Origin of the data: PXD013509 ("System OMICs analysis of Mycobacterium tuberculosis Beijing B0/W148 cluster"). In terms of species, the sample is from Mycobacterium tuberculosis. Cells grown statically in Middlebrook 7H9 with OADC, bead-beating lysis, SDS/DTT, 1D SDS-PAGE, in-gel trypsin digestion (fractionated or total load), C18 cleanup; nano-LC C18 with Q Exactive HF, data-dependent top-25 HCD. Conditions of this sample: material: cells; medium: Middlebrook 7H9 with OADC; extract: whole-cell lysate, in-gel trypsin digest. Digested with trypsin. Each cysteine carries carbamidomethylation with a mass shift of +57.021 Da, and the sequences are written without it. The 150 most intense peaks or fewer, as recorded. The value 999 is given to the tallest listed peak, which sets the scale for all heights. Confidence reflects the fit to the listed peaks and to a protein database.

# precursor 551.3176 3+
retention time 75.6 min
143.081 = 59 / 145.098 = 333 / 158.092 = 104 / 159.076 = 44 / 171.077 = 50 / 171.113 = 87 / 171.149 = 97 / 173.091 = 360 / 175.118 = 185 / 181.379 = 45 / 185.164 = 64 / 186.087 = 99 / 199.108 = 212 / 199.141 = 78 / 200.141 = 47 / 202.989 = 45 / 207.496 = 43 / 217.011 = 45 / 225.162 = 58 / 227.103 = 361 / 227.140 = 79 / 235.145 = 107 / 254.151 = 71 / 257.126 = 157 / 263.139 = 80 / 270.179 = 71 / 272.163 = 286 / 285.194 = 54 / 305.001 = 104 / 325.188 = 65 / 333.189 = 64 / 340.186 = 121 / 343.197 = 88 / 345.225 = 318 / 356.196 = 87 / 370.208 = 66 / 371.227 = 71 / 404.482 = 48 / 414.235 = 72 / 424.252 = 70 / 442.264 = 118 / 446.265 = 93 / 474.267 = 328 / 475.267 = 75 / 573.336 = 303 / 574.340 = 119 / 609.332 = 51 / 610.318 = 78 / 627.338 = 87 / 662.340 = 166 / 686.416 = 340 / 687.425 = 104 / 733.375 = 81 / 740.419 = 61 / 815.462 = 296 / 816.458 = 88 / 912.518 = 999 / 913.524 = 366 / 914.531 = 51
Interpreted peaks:
- y(1)+, 175.118
- y(3)+, 345.225
- y(4)+, 474.267
- y(5)+, 573.336
- y(6)+, 686.416
- y(7)+, 815.462
- y(8)+, 912.518
- b(2)+, 173.091
- b(3)+, 272.163
- b(4)+, 371.227
- b(5)+, 442.264
- b(7)+, 627.338
- b(8)+, 740.419
- y(1)-NH3+, 158.092
- b(3)-H2O+, 254.151
- b(5)-H2O+, 424.252
- b(7)-H2O+, 609.332
- b(7)-NH3+, 610.318
- a(2)+, 145.098
- internal-AA, 143.081
- internal-AV, 171.113
- internal-VV-CO, 171.149
- internal-AN, 186.087
- internal-PE-CO, 199.108
- internal-VV, 199.141
- internal-PE, 227.103
- internal-AVV, 270.179
- internal-NLP, 325.188
- internal-LPE, 340.186
- internal-AANL, 370.208
- y(4)+ isotope, 475.267
- y(5)+ isotope, 574.340
- y(6)+ isotope, 687.425
- y(8)+ isotope, 913.524
- y(8)+ 2nd isotope, 914.531
Top candidate: TAVVAANLPELVEGLR
Conf.: 0.99
Alternative assignments: nothing close
Modified residues: none | Molecular formula: C73H126N20O23 | Theoretical neutral mass: 1650.9305 Da | Bonds covered: 12 of 15 | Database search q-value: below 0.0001 | Precursor neutral mass: 1650.931 Da